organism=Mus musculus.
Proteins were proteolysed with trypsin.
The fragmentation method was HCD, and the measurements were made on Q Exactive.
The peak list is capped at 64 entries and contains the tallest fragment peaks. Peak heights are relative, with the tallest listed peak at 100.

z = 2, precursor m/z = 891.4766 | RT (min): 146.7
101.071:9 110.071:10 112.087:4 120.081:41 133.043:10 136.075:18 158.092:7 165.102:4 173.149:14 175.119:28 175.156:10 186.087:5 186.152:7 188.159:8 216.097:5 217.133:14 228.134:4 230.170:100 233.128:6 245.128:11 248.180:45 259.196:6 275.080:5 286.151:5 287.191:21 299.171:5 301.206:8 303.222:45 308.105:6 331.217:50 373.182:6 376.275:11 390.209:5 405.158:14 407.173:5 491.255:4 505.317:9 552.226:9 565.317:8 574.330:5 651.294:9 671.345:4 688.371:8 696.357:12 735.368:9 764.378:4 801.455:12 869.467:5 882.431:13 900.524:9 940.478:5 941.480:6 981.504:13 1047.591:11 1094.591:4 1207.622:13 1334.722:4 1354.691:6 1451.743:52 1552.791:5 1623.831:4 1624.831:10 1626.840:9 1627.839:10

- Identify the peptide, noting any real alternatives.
  (tmt)-TPFC(cam)FVINALSQR
Conf.: 0.99
Close rivals: none

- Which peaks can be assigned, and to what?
  Q immonium 101.071
R-NH3 immonium 112.087
F immonium 120.081
C(cam) immonium 133.043
y_1-NH3 158.092
y_1 175.119
internal NA 186.087
internal SQ 216.097
internal PF-CO 217.133
internal IN 228.134
cleaved tag 230.170
internal PF 245.128
y_2-NH3 286.151
internal INA 299.171
a_1 303.222
internal FC(cam) 308.105
b_1 331.217
y_3-NH3 373.182
y_3 390.209
internal PFC(cam) 405.158
internal C(cam)FV 407.173
internal PFC(cam)F 552.226
y_5 574.330
internal PFC(cam)FV 651.294
y_6-NH3 671.345
y_6 688.371
b_4 735.368
internal PFC(cam)FVI 764.378
y_7 801.455
b_5 882.431
y_8 900.524
b_6 981.504
y_9 1047.591
b_7 1094.591
y_10 1207.622
y_11 1354.691
y_12 1451.743

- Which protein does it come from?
  Pleckstrin homology domain-containing family A member 2 (Plekha2, Q9ERS5), residues 78 to 90.

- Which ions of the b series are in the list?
  b1, b4, b5, b6 and b7.

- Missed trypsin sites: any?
  Missed sites: 0.